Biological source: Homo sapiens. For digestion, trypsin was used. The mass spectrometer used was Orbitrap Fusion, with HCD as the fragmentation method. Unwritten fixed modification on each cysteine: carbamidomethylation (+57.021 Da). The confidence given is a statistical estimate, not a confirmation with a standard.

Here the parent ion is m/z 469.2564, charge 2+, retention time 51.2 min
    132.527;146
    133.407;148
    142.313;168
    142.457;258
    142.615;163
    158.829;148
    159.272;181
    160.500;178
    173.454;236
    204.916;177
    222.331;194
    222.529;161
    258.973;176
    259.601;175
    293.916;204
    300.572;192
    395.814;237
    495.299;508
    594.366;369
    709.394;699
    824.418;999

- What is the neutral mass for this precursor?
  936.498 Da, from (m/z − 1.00728) × 2.

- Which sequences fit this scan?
  1. IDDVVNTR[Label:13C(6)] 99%

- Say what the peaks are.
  [(824.418, "y7"), (709.394, "y6"), (495.299, "y4"), (594.366, "y5")]

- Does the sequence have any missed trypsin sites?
  No missed cleavages.

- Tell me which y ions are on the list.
  y4, y5, y6 and y7.

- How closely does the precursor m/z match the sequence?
  The theoretical value, m/z 469.2559, yields a relative error of +1.1 ppm.

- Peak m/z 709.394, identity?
  At m/z 709.394: y6, corresponding to the last 6 residues (DVVNTR), charge 1+.